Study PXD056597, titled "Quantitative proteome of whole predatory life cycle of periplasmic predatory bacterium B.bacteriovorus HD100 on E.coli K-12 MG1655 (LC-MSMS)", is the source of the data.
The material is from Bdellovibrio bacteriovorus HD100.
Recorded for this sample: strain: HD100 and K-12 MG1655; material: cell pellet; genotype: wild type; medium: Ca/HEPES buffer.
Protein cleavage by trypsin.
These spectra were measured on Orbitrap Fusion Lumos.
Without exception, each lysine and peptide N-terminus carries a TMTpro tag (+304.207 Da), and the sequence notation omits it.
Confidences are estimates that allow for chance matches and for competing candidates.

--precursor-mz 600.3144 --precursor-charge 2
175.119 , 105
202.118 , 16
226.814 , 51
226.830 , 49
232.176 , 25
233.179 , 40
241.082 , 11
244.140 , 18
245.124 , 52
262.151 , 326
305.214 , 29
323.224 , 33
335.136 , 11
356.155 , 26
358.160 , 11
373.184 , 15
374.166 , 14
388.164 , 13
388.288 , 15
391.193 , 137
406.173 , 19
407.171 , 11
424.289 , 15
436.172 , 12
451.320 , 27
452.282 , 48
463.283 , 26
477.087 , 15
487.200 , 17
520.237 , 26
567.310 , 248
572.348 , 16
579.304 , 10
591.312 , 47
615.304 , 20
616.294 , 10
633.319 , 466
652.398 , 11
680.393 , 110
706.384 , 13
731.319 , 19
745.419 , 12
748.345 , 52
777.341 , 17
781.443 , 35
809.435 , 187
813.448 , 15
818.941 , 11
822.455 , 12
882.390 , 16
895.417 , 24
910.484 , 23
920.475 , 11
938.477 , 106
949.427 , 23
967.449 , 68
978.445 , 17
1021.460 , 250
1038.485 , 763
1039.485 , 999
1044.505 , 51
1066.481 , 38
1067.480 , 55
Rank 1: FDLEESR [very high]
Elemental formula: C46[13C]7H83N11[15N]2O18
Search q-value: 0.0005
Protein match: EcxA zinc-binding domain-containing protein (Bd3137, Q6MIL8)
Location: 456-462
Species: Bdellovibrio bacteriovorus
Identified fragments:
* 175.119 = y1+ +R
* 262.151 = y2+ +S
* 391.193 = y3+ +E
* 520.237 = y4+ +E
* 633.319 = y5+ +L
* 748.345 = y6+ +D
* 452.282 = b1+ +F
* 567.310 = b2+ +D
* 680.393 = b3+ +L
* 809.435 = b4+ +E
* 938.477 = b5+ +E
* 244.140 = y2-H2O+
* 245.124 = y2-NH3+
* 373.184 = y3-H2O+
* 374.166 = y3-NH3+
* 615.304 = y5-H2O+
* 616.294 = y5-NH3+
* 731.319 = y6-NH3+
* 920.475 = b5-H2O+
* 424.289 = a1+
* 652.398 = a3+
* 781.443 = a4+
* 910.484 = a5+
* 591.312 = p-H2O++
* 358.160 = int DLE
* 487.200 = int DLEE
* 305.214 = intact tag